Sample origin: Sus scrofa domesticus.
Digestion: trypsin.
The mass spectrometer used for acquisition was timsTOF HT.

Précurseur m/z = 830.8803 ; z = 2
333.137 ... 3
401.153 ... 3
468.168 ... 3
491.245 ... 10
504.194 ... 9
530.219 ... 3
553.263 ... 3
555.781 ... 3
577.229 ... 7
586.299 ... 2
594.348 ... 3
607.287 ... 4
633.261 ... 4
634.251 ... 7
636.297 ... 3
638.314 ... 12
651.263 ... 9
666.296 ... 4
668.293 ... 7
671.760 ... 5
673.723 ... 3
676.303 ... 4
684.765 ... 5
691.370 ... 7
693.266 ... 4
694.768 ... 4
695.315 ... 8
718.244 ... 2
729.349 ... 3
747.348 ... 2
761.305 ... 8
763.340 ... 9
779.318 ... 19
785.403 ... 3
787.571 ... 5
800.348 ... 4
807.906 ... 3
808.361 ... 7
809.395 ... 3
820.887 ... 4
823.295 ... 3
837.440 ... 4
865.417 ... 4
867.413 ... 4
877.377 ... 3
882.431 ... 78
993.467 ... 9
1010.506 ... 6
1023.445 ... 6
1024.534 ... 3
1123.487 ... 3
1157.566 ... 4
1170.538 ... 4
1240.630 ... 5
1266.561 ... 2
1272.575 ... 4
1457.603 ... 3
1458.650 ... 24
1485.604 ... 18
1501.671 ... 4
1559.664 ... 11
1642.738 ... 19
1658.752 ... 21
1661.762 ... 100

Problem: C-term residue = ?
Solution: It is threonine (T).

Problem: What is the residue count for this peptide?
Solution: Number of residues: 14.

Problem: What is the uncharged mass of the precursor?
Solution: 1659.746 Da, i.e. (m/z − 1.00728) × 2.

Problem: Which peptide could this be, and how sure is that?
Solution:
* TTADDFQPFFNEKT, 0.99

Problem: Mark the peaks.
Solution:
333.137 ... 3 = unknown
401.153 ... 3 = unknown
468.168 ... 3 = unknown
491.245 ... 10 = y4
504.194 ... 9 = b5
530.219 ... 3 = unknown
553.263 ... 3 = unknown
555.781 ... 3 = unknown
577.229 ... 7 = unknown
586.299 ... 2 = unknown
594.348 ... 3 = unknown
607.287 ... 4 = unknown
633.261 ... 4 = b6-18
634.251 ... 7 = unknown
636.297 ... 3 = unknown
638.314 ... 12 = y5
651.263 ... 9 = b6
666.296 ... 4 = unknown
668.293 ... 7 = unknown
671.760 ... 5 = unknown
673.723 ... 3 = unknown
676.303 ... 4 = unknown
684.765 ... 5 = unknown
691.370 ... 7 = unknown
693.266 ... 4 = unknown
694.768 ... 4 = unknown
695.315 ... 8 = unknown
718.244 ... 2 = unknown
729.349 ... 3 = unknown
747.348 ... 2 = unknown
761.305 ... 8 = b7-18
763.340 ... 9 = unknown
779.318 ... 19 = b7
785.403 ... 3 = unknown
787.571 ... 5 = unknown
800.348 ... 4 = unknown
807.906 ... 3 = unknown
808.361 ... 7 = unknown
809.395 ... 3 = unknown
820.887 ... 4 = unknown
823.295 ... 3 = unknown
837.440 ... 4 = unknown
865.417 ... 4 = y7-17
867.413 ... 4 = unknown
877.377 ... 3 = unknown
882.431 ... 78 = y7
993.467 ... 9 = y8-17
1010.506 ... 6 = y8
1023.445 ... 6 = b9
1024.534 ... 3 = unknown
1123.487 ... 3 = unknown
1157.566 ... 4 = y9
1170.538 ... 4 = unknown
1240.630 ... 5 = unknown
1266.561 ... 2 = b11-18
1272.575 ... 4 = y10
1457.603 ... 3 = unknown
1458.650 ... 24 = y12
1485.604 ... 18 = unknown
1501.671 ... 4 = unknown
1559.664 ... 11 = unknown
1642.738 ... 19 = unknown
1658.752 ... 21 = unknown
1661.762 ... 100 = unknown

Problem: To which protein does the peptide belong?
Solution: Prothrombin (F2, Q19AZ8), residues 316 to 329; it is shared, with other genes numbering 10.

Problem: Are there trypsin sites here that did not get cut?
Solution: It contains 1, located after K13.

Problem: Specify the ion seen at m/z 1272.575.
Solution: The ion y10 accounts for m/z 1272.575: the last 10 residues (DFQPFFNEKT), charge 1+.